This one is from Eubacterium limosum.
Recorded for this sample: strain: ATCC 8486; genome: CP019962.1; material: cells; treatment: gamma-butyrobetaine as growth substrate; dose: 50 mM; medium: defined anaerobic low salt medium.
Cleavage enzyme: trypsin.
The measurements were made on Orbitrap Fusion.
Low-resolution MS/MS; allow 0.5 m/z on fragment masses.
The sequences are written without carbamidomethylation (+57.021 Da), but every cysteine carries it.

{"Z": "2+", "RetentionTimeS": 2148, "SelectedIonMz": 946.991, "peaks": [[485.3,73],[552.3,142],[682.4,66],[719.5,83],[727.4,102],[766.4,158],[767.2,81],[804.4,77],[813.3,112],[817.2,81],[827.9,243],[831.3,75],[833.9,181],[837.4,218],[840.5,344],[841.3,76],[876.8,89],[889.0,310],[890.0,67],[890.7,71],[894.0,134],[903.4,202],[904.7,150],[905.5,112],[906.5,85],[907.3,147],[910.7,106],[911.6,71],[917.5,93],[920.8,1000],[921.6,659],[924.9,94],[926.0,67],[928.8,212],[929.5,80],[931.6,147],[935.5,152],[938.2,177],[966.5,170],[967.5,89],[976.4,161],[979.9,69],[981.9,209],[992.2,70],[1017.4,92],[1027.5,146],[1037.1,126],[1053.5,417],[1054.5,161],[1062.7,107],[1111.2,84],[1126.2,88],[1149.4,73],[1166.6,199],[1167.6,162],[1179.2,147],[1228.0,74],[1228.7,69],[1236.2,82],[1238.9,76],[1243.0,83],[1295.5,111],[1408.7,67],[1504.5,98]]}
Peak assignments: y4 (552.3) | y6 +DV (766.4) | y7 +A (837.4) | y8 +E (966.5) | y9 +S (1053.5) | y10 +I (1166.6) | y11 +E (1295.5) | y12 +L (1408.7) | y14^2+ +EE (833.9) | y15^2+ +I (890.7) | b4 (485.3) | b6 +LE (727.4) | b7 +I (840.5) | parent-H2O^2+ (938.2) | y6 M+1 (767.2) | b7 M+1 (841.3) | y8 M+1 (967.5) | y9 M+1 (1054.5) | y10 M+1 (1167.6)
Ranked matches:
  LIEELEISEADVYELK - near certain
Elemental formula: C85H137N17O31 | Intensity explained: 31% | Bonds covered: 10 of 15 | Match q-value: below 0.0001 | Protein: Polyphosphate kinase (ppk, A0ABT5UNV0) | Species: Eubacterium limosum | Measured neutral mass: 1891.967 Da | Stretches of unproven order: D11-V12, Y13-K16